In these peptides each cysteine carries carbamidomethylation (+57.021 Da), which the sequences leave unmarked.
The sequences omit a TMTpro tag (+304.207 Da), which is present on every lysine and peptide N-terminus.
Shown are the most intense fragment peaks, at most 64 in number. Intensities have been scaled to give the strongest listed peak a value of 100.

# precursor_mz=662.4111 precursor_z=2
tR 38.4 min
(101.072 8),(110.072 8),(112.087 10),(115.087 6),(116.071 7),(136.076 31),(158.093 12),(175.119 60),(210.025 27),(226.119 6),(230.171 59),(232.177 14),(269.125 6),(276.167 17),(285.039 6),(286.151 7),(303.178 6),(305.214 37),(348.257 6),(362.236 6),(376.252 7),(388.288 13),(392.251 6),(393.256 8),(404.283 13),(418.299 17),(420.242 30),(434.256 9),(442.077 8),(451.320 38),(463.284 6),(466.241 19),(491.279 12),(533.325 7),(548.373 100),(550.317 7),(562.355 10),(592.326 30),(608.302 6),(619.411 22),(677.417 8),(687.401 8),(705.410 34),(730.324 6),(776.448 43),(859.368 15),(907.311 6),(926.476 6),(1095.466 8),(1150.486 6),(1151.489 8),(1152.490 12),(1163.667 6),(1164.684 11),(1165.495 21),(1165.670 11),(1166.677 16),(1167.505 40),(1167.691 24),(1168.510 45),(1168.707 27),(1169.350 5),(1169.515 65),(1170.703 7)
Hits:
#1 DATLAPK | 99%
Matched intensity: 33%; Cleavages seen: 6 of 6; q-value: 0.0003; Observed mass: 1322.808 Da
Assigned peaks: 305.214 cleaved tag; 392.251 a1; 420.242 b1; 451.320 y1; 463.284 a2; 491.279 b2; 548.373 y2; 592.326 b3; 619.411 y3; 677.417 a4; 687.401 b4-H2O; 705.410 b4; 776.448 b5

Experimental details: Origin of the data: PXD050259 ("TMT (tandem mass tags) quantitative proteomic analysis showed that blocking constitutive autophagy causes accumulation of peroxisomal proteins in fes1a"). The sample under study is from Arabidopsis thaliana. Recorded for this sample: material: seedlings; medium: MS solid medium. Enzyme: trypsin. The fragmentation method was HCD, and the measurements were made on Q Exactive HF.